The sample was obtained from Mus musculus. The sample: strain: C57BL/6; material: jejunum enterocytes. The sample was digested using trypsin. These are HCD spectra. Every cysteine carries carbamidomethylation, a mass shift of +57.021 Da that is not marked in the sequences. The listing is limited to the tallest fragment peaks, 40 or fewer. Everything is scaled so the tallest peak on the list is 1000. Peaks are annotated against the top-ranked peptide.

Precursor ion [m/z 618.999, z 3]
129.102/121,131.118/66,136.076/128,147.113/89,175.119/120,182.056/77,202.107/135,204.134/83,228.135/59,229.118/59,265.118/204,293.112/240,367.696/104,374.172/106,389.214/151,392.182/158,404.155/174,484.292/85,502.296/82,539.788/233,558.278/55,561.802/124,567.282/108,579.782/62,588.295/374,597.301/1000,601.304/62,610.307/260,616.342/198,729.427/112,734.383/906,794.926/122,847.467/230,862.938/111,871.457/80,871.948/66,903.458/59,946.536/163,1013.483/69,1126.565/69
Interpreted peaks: 616.342 is y6, 389.214 is y4, 794.926 is y14 2+, 129.102 is y1-H2O, 729.427 is y7, 862.938 is y15-NH3 2+, 147.113 is y1, 204.134 is y2, 502.296 is y5, 871.457 is y15 2+, 1126.565 is b9, 1013.483 is b8
Peptide call: IH(+15.99)NDVDRFLINLGQGK
Confidence in the match: 90%
Other contenders: none close
PTMs: oxidation on H2 | Theoretical neutral mass: 1853.9748 Da | Explained intensity: 19% | Backbone bonds with an ion: 9 of 15 | Precursor neutral mass: 1853.975 Da